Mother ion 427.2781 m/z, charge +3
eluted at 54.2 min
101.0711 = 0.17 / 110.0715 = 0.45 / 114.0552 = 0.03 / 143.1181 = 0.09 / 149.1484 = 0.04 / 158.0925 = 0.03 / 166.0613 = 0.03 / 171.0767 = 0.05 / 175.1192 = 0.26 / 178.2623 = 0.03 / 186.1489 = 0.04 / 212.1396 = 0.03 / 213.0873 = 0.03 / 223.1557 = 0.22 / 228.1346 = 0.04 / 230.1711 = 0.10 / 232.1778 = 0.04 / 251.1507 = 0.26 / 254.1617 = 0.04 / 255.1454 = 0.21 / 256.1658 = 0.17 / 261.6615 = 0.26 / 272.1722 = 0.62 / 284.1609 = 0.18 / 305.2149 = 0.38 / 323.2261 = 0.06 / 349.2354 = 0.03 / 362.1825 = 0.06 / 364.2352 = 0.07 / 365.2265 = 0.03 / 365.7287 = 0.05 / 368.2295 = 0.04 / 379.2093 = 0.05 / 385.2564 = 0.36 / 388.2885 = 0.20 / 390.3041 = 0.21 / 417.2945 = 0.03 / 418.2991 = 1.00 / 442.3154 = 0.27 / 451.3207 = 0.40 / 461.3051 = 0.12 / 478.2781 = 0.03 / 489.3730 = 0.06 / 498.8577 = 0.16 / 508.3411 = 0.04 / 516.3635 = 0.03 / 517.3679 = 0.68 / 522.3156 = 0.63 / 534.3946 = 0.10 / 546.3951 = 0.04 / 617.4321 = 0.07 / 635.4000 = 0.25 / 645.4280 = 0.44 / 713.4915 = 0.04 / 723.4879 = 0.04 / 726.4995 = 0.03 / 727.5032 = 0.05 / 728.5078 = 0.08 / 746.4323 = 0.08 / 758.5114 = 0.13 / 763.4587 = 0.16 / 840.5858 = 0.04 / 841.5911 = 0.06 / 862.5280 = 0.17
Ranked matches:
1) [TMTpro]-LVQIHIPR - very strong, 99%
Formula: C53[13C]7H103N15[15N]2O13
Monoisotopic mass: 1278.8097 Da
Precursor error: +2.2 ppm
Explained intensity: 72%
Backbone bonds with an ion: 7 of 7
Source protein: Alpha-1-antitrypsin 1-2 (Serpina1b, P22599)
Protein positions: 301-308
Taxon: Mus musculus
Precursor neutral mass: 1278.812 Da
Residues the ladder does not order: none
Matched peaks: [(418.2991, "b1"), (517.3679, "b2"), (522.3156, "y4"), (272.1722, "y2"), (110.0715, "Imm-H"), (645.4280, "b3"), (305.2149, "intact tag"), (385.2564, "y3"), (175.1192, "y1"), (261.6615, "y4(2+)"), (251.1507, "internal IH"), (635.4000, "y5"), (223.1557, "internal IH-CO"), (390.3041, "a1"), (255.1454, "y2-NH3"), (862.5280, "y7"), (101.0711, "Imm-Q"), (763.4587, "y6"), (758.5114, "b4"), (746.4323, "y6-NH3"), (617.4321, "a3"), (364.2352, "internal IHI"), (489.3730, "a2"), (379.2093, "internal QIH"), (368.2295, "y3-NH3"), (254.1617, "y2-H2O"), (228.1346, "internal VQ"), (478.2781, "internal VQIH"), (158.0925, "y1-NH3")]

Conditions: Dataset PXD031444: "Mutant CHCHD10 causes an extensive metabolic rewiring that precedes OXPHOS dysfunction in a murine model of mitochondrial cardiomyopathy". The sample was taken from Mus musculus. Conditions of this sample: material: heart. The peptides come from proteins digested with trypsin. Mass spectrometer Orbitrap Fusion Lumos, fragmentation HCD.